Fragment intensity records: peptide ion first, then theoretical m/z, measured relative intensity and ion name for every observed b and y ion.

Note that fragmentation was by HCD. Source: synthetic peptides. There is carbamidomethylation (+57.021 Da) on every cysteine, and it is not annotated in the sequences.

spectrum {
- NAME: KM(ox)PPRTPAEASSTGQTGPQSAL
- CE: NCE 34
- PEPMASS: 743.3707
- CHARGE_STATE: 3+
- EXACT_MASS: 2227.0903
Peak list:
{132.102, 42} y(1); {203.139, 29} y(2); {276.138, 82} b(2); {290.171, 15} y(3); {470.243, 8} b(4); {515.282, 42} y(5);
{548.284, 26} b(10)++; {572.304, 12} y(6); {591.800, 21} b(11)++; {635.316, 23} b(12)++; {673.352, 15} y(7); {685.840, 37} b(13)++;
{714.351, 54} b(14)++; {778.380, 91} b(15)++; {828.904, 55} b(16)++; {857.415, 100} b(17)++; {858.432, 49} y(9); {1024.524, 11} b(9);
{1095.562, 12} b(10)
}

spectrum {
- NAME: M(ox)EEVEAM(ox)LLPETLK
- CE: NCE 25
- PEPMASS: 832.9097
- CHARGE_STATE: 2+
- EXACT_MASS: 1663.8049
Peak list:
{147.113, 3} y(1); {260.197, 3} y(2); {277.085, 23} b(2); {361.245, 7} y(3); {406.128, 29} b(3); {490.287, 1} y(4);
{505.196, 20} b(4); {587.340, 100} y(5); {634.239, 12} b(5); {694.871, 1} y(12)++; {700.424, 18} y(6); {705.276, 7} b(6);
{813.508, 13} y(7); {852.311, 9} b(7); {960.543, 15} y(8); {965.395, 16} b(8); {1031.581, 27} y(9); {1078.479, 25} b(9);
{1160.623, 37} y(10); {1259.692, 19} y(11); {1388.734, 8} y(12)
}

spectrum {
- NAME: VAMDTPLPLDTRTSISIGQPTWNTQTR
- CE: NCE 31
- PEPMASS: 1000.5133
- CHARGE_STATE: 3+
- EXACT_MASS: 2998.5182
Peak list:
{171.113, 21} b(2); {175.119, 7} y(1); {276.167, 2} y(2); {302.153, 3} b(3); {404.225, 1} y(3); {417.180, 9} b(4);
{502.251, 11} y(8)++; {505.273, 3} y(4); {518.228, 11} b(5); {615.281, 3} b(6); {619.316, 6} y(5); {694.849, 1} y(12)++;
{728.365, 4} b(7); {805.395, 7} y(6); {906.443, 5} y(7); {974.006, 48} y(17)++; {1003.496, 43} y(8); {1031.519, 4} y(18)++;
{1088.061, 2} y(19)++; {1131.554, 4} y(9); {1136.588, 51} y(20)++; {1188.576, 16} y(10); {1193.130, 6} y(21)++; {1241.656, 100} y(22)++;
{1292.180, 17} y(23)++; {1301.660, 2} y(11); {1349.693, 12} y(24)++; {1388.692, 4} y(12); {1415.214, 5} y(25)++; {1450.732, 2} y(26)++
}

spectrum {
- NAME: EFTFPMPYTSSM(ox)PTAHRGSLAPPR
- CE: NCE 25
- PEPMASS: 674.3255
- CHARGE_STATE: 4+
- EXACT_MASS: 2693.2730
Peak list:
{277.118, 11} b(2); {378.166, 12} b(3); {420.570, 5} y(12)+++; {498.593, 2} y(14)+++; {525.234, 2} b(4); {527.604, 2} y(15)+++;
{531.302, 2} y(10)++; {561.286, 4} y(16)+++; {615.641, 3} y(17)+++; {630.352, 32} y(12)++; {647.992, 100} y(18)+++; {691.672, 11} y(19)+++;
{703.870, 5} y(13)++; {724.023, 98} y(20)+++; {747.386, 9} y(14)++; {753.328, 3} b(6); {773.045, 20} y(21)+++; {790.902, 8} y(15)++;
{806.728, 3} y(22)+++; {841.426, 14} y(16)++; {922.957, 5} y(17)++; {971.484, 42} y(18)++; {1085.530, 3} y(20)++
}

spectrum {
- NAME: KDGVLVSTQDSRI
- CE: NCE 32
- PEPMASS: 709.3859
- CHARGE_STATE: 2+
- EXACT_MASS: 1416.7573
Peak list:
{132.102, 1} y(1); {244.129, 49} b(2); {288.203, 3} y(2); {301.151, 8} b(3); {375.235, 95} y(3); {400.219, 22} b(4);
{490.262, 7} y(4); {513.303, 24} b(5); {612.372, 26} b(6); {618.321, 9} y(5); {643.839, 10} b(12)++; {645.338, 1} y(12)++;
{699.404, 4} b(7); {719.368, 20} y(6); {800.451, 2} b(8); {806.400, 100} y(7); {905.469, 89} y(8); {928.510, 1} b(9);
{1018.553, 78} y(9); {1043.537, 17} b(10); {1117.621, 6} y(10); {1130.569, 1} b(11); {1174.643, 27} y(11); {1289.670, 29} y(12)
}

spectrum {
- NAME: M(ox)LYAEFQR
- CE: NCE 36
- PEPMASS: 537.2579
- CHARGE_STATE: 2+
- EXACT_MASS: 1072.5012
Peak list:
{175.119, 18} y(1); {261.127, 18} b(2); {303.178, 5} y(2); {424.190, 14} b(3); {450.246, 27} y(3); {579.289, 24} y(4);
{650.326, 69} y(5); {813.389, 100} y(6); {926.473, 14} y(7)
}